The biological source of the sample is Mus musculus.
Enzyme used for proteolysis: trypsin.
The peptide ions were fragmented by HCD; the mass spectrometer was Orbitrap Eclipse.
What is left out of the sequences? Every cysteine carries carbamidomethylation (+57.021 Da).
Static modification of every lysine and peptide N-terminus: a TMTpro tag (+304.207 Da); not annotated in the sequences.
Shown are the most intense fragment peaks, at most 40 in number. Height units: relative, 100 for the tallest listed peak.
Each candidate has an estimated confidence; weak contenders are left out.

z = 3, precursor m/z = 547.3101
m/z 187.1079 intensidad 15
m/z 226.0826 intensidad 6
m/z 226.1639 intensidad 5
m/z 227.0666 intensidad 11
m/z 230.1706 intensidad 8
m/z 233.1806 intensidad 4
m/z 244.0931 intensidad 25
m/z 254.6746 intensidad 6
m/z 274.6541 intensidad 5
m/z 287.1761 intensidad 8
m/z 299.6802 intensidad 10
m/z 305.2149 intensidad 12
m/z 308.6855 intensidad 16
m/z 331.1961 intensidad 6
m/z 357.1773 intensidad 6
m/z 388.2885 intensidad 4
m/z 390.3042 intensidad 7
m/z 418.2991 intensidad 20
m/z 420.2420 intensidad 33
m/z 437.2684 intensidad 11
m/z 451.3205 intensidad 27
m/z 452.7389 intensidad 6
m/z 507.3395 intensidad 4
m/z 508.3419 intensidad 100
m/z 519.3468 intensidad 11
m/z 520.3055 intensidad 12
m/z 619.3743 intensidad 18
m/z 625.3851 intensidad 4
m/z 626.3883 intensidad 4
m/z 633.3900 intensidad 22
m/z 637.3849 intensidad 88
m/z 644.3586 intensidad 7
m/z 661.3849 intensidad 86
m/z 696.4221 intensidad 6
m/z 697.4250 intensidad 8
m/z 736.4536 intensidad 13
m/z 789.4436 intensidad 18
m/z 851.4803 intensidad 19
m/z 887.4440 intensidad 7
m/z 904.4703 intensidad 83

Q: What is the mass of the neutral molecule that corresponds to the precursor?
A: 1638.908 Da, found by subtracting 1.00728 from the m/z and multiplying the difference by 3.

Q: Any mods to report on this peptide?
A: No.

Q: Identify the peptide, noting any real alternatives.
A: DQIQDVEGK
Confidence in the match: 0.99

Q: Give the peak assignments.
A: 451.3205 [y1], 226.1639 [y1++], 508.3419 [y2], 254.6746 [y2++], 637.3849 [y3], 736.4536 [y4], 851.4803 [y5], 420.2420 [b1], 661.3849 [b3], 789.4436 [b4], 904.4703 [b5], 619.3743 [y3-H2O], 644.3586 [b3-NH3], 887.4440 [b5-NH3], 520.3055 [a2], 633.3900 [a3], 244.0931 [internal QD], 357.1773 [internal IQD], 305.2149 [intact tag]

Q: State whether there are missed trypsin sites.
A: None were missed.

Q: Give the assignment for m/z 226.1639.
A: Ion: y1++. m/z: 226.1639. Corresponds to the last residue (K), charge 2+.

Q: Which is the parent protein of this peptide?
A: Isoform 2 of Leucine-rich repeat flightless-interacting protein 1 (Lrrfip1, Q3UZ39-2), residues 260 to 268; the same sequence is also encoded elsewhere (other genes: 3).

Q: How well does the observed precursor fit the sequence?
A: m/z (calc) = 547.3097; error = +0.7 ppm.